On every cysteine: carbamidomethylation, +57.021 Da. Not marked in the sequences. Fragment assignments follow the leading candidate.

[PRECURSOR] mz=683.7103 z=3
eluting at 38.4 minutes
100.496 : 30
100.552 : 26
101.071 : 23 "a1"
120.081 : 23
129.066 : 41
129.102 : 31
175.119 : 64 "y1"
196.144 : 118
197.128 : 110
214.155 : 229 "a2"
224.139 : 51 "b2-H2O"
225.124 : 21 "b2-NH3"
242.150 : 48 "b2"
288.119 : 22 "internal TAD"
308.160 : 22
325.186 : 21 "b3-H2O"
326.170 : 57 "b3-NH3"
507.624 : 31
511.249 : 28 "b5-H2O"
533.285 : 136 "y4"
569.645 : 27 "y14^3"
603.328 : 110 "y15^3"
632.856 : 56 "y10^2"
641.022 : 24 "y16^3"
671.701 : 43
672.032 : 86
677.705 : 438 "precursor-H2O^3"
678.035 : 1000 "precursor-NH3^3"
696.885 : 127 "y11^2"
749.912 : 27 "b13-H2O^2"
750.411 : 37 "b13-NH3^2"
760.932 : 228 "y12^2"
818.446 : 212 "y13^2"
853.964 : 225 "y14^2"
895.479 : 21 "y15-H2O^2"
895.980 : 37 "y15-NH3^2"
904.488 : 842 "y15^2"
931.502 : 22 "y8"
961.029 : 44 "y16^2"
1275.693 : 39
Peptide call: QITADKQYK[+42.0470]GIIDCVVR
Match probability: 85%
Not ruled out: none of these (confidence 15%)
Modified residues: trimethylation on K9
Elemental formula: C90H153N25O27S
Mass error: +0.1 ppm
Matched intensity: 87%
Cleavages seen: 10 of 16
From protein: ADP/ATP translocase 2 (SLC25A5, P05141)
Location: 44-60
Precursor neutral mass: 2048.109 Da
Order taken from the database: Y8-K9, G10-D13, C14-V16

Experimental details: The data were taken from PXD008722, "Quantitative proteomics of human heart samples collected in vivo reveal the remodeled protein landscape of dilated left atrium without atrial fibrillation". Species: Homo sapiens. Sample details: material: right atrium biopsy; clinical group: mitral valve regurgitation; fraction: 11. Enzyme used for proteolysis: trypsin. Instrument: Q Exactive; fragmentation: HCD.